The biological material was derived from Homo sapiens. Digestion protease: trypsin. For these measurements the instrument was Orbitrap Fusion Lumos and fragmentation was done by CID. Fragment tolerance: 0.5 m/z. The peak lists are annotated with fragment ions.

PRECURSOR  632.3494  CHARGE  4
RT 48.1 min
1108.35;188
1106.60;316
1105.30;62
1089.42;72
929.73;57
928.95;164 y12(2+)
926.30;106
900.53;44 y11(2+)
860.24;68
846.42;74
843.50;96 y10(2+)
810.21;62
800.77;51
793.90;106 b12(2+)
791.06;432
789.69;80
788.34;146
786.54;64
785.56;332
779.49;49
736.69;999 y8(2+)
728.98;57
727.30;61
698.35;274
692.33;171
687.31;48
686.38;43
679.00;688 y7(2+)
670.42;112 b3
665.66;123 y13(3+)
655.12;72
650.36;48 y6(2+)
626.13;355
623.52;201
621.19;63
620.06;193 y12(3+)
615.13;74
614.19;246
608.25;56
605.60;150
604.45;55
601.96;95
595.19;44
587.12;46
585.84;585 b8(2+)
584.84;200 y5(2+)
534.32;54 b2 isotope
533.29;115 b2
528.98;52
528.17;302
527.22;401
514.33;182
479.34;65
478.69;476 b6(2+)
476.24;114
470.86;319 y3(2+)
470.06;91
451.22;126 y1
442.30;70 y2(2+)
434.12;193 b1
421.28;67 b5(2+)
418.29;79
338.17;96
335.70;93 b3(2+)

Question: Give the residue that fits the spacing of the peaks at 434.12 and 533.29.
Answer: A difference of 99.17 is observed; it matches valine (V), residue mass 99.07.

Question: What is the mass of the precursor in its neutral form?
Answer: Applying (m/z − 1.00728) × 4 yields 2525.368 Da.

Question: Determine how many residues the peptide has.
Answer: It has 15 residues.

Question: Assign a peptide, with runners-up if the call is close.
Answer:
1. (tmtpro)-EVHGNDVDGMDLGK(tmtpro)K(tmtpro) (prob. 99%)

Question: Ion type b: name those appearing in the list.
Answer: b1, b2, b3, b5, b6, b8 and b12.

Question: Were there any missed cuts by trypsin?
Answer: 1 in total, after K14.

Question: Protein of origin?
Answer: Myozenin-2 (MYOZ2, Q9NPC6), residues 21 to 35.

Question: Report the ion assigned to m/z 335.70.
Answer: m/z 335.70 represents b3(2+), namely the first 3 residues (EVH), charge 2+.